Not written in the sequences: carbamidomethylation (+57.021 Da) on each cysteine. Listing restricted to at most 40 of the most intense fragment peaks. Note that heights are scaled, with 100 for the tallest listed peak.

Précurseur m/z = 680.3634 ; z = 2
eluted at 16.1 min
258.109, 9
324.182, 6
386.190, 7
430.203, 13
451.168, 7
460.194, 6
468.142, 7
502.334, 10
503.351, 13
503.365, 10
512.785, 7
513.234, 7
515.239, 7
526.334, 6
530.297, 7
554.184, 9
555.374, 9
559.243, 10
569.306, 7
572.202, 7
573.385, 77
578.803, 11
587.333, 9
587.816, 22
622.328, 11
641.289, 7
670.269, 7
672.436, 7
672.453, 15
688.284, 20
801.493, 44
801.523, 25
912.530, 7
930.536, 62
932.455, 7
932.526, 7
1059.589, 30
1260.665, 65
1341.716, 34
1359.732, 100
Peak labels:
* 502.33 = y5
* 573.39 = y6
* 672.44 = y7
* 801.49 = y8
* 930.54 = y9
* 1059.59 = y10
* 530.30 = y10++
* 1260.67 = y12
* 430.20 = b4
* 559.24 = b5
* 688.28 = b6
* 912.53 = y9-H2O
* 578.80 = y11-NH3++
* 622.33 = y12-NH3++
* 670.27 = b6-H2O
* 1359.73 = prec
Assignment: VSNEEEVAGGKLK 99%
Modified residues: none
Theoretical neutral mass: 1358.7042 Da
From protein: Probable methyltransferase PMT14 (At4g18030, Q94EJ6)
Organism: Arabidopsis thaliana
Neutral mass: 1358.712 Da
Order taken from the database: S2-N3, G9-K13

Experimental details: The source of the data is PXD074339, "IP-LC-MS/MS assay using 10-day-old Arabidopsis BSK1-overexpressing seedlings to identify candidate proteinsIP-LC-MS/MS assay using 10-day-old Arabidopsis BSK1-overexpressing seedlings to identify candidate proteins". The biological material was derived from Arabidopsis thaliana. Sample conditions: material: seedlings; time: 10 days; extract: anti-GFP immunoprecipitation. Digest: trypsin. Instrument and fragmentation method: timsTOF Pro, CID.